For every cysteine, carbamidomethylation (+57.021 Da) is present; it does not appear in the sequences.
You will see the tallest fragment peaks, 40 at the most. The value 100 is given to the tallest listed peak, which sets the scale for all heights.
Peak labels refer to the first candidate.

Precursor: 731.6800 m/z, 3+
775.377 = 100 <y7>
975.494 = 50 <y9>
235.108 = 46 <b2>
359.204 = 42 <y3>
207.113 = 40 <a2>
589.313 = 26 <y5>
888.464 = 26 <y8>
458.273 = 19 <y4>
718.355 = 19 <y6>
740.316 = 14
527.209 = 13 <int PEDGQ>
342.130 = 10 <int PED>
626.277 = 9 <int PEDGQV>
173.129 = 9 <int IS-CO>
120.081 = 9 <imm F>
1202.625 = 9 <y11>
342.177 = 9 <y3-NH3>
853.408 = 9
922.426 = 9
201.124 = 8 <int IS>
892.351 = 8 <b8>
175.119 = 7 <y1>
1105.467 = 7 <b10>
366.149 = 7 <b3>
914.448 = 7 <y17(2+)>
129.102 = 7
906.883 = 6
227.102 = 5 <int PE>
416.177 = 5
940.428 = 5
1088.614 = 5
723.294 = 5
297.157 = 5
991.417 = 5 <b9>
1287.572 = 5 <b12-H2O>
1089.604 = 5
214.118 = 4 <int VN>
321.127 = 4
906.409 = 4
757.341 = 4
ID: SFMPEDGQVNISIGEMVPSR
Match probability: 99%
Lower-ranked matches: none
Modifications: none
Monoisotopic mass: 2192.0242 Da
Error: -2.7 ppm
Share of listed intensity explained: 85%
Taxon: Homo sapiens
Precursor neutral mass: 2192.018 Da

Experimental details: The material is from Homo sapiens. Cleavage enzyme: trypsin. Fragmentation type: HCD.